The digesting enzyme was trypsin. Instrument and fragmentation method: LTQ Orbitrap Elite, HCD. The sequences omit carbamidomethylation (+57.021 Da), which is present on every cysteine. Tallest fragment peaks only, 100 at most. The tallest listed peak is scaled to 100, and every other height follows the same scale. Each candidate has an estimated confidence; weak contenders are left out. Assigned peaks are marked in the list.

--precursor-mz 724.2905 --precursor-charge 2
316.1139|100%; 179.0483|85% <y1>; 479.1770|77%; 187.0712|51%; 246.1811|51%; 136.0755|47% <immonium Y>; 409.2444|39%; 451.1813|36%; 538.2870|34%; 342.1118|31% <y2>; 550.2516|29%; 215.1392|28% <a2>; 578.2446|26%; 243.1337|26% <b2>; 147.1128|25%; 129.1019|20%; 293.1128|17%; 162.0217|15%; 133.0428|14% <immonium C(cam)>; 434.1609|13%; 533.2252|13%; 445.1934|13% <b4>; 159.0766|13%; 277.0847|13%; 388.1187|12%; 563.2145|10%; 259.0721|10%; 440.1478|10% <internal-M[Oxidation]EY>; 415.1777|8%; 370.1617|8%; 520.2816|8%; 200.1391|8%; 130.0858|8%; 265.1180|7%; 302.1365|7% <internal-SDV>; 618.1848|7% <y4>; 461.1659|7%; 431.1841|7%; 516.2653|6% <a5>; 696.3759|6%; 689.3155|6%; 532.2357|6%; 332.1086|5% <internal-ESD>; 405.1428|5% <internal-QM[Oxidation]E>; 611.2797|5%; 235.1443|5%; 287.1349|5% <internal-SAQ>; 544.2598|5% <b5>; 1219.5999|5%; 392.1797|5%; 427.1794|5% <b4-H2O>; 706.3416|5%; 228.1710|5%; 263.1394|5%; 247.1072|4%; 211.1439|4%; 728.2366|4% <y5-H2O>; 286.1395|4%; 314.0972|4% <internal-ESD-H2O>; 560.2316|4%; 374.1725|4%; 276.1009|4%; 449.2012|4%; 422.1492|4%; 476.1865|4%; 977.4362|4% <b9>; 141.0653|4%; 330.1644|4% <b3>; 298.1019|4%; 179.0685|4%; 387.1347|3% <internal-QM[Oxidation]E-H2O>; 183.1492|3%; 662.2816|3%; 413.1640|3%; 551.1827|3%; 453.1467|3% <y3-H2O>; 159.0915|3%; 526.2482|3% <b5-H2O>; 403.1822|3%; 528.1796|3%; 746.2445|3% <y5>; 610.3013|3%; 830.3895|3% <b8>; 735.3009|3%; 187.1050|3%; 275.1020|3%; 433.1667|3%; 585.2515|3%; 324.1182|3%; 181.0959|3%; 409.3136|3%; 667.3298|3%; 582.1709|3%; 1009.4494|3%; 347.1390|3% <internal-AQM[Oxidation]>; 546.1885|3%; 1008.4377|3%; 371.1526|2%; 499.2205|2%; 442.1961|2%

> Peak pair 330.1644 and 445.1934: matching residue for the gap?
The residue mass of aspartate (D) is 115.0269, which matches the gap of 115.0290.

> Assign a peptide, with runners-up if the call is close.
LESDVSAQM[Oxidation]EYC
ID confidence: 0.99

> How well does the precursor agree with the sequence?
The mass error is +1.5 ppm, as the calculated m/z is 724.2894.

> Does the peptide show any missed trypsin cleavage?
It has none.

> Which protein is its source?
Fibrinogen beta chain (FGB, P02675), residues 212 to 223.

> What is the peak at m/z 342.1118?
The identity of the m/z 342.1118 peak is y2: the last 2 residues (YC), charge 1+.